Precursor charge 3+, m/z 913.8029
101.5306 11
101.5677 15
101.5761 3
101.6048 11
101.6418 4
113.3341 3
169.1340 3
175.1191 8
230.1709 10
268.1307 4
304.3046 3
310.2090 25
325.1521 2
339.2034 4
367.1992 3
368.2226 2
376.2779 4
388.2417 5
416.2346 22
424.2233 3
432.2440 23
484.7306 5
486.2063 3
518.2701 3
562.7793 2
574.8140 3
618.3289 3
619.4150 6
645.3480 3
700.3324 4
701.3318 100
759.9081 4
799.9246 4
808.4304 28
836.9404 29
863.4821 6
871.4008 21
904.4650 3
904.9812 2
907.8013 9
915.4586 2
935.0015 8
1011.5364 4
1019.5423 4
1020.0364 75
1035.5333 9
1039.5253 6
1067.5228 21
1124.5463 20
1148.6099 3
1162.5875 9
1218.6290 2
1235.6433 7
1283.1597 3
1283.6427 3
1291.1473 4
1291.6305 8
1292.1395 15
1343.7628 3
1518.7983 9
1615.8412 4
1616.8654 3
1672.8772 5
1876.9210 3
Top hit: [TMT6plex]-GEP[Oxidation]GDP[Oxidation]GPVGPP[Oxidation]GLSIGDEDSK[TMT6plex]R [moderate]
Neutral mass: 2738.387 Da
Marked peaks:
101.5306 11 ?
101.5677 15 ?
101.5761 3 ?
101.6048 11 ?
101.6418 4 ?
113.3341 3 ?
169.1340 3 ?
175.1191 8 y1
230.1709 10 intact tag
268.1307 4 internal P[Oxidation]GP
304.3046 3 ?
310.2090 25 y3(2+)
325.1521 2 internal GPP[Oxidation]G
339.2034 4 ?
367.1992 3 internal P[Oxidation]GPV
368.2226 2 ?
376.2779 4 ?
388.2417 5 a2
416.2346 22 b2
424.2233 3 internal P[Oxidation]GPVG
432.2440 23 y5(2+)
484.7306 5 ?
486.2063 3 ?
518.2701 3 y7(2+)
562.7793 2 ?
574.8140 3 y8(2+)
618.3289 3 y9(2+)
619.4150 6 y3
645.3480 3 ?
700.3324 4 ?
701.3318 100 b5
759.9081 4 y12(2+)
799.9246 4 y13-NH3(2+)
808.4304 28 y13(2+)
836.9404 29 y14(2+)
863.4821 6 y5
871.4008 21 b7
904.4650 3 ?
904.9812 2 ?
907.8013 9 prec-H2O(3+)
915.4586 2 ?
935.0015 8 y16(2+)
1011.5364 4 ?
1019.5423 4 ?
1020.0364 75 y18(2+)
1035.5333 9 y7
1039.5253 6 a9
1067.5228 21 b9
1124.5463 20 b10
1148.6099 3 y8
1162.5875 9 y21(2+)
1218.6290 2 y9-NH3
1235.6433 7 y9
1283.1597 3 ?
1283.6427 3 ?
1291.1473 4 ?
1291.6305 8 ?
1292.1395 15 ?
1343.7628 3 ?
1518.7983 9 y12
1615.8412 4 y13
1616.8654 3 ?
1672.8772 5 y14
1876.9210 3 b18

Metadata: Origin (species): Rattus norvegicus. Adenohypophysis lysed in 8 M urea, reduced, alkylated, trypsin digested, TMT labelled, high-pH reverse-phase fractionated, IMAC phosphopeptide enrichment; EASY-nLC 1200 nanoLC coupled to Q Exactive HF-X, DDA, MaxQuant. Sample details: material: adenohypophysis; multiplexed conditions: negative control and GnRH (gonadorelin) treated. The digestion used trypsin. Fragmentation mode: HCD.